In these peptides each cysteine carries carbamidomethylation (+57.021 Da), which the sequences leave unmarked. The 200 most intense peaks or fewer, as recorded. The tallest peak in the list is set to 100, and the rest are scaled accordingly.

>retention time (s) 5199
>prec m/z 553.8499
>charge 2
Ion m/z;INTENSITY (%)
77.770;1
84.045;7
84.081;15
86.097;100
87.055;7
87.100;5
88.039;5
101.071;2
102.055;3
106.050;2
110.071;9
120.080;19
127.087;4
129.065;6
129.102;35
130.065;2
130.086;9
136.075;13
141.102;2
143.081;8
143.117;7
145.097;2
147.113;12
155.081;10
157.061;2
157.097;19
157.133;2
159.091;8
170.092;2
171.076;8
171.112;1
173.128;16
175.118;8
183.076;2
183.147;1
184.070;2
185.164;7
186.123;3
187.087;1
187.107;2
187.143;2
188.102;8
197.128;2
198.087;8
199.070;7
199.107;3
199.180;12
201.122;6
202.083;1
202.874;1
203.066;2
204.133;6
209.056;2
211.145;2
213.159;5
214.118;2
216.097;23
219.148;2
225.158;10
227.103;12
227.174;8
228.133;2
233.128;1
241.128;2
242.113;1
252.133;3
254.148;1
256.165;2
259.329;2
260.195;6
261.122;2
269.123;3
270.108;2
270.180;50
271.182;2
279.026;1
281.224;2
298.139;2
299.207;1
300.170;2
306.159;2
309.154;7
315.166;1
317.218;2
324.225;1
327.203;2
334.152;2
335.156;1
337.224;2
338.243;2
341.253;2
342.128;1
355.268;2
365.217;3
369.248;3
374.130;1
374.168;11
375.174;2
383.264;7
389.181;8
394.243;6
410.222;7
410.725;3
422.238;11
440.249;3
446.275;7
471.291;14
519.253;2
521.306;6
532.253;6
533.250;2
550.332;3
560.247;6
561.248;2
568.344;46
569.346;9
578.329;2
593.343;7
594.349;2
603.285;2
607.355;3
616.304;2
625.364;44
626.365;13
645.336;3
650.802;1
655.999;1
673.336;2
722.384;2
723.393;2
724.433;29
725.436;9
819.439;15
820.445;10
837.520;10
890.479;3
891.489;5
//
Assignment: GVLLVGPPGIGK
Chance of being right: 99%
Alternatives: none in contention
Molecular formula: C52H91N13O13
Calculated mass: 1105.6859 Da
Explained intensity: 56%
Protein's organism: Mytilus edulis
Precursor neutral mass: 1105.685 Da
Residues whose order the peaks leave open: G1-V2, P8-G9
Assignments:
mz,ion
147.113,y1
204.133,y2
317.218,y3
471.291,y5
568.344,y6
625.364,y7
724.433,y8
837.520,y9
157.097,b2
270.180,b3
383.264,b4
130.086,y1-NH3
186.123,y2-H2O
187.107,y2-NH3
299.207,y3-H2O
129.102,a2
355.268,a4
127.087,internal GP-CO
143.117,internal GI-CO
155.081,internal GP
171.112,internal GI
185.164,internal VL-CO
199.180,internal LL-CO
213.159,internal VL
227.174,internal LL
228.133,internal GIG
252.133,internal GPP
254.148,internal VGP
309.154,internal GPPG
365.217,internal PPGI
422.238,internal PPGIG
84.081,imm(K-NH3)
86.097,imm(L/I)
87.100,imm(L/I) iso1
271.182,b3 iso1
569.346,y6 iso1
626.365,y7 iso1
725.436,y8 iso1

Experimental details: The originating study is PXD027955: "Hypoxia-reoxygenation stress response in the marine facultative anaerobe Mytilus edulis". Sample origin: Mytilus edulis. Recorded for this sample: material: digestive gland mitochondria; extract: phosphoprotein enrichment; treatment: hypoxia-reoxygenation (10 min anoxia, 15 min reoxygenation). The proteins underwent trypsin digestion. Mass spectrometer used: Q Exactive.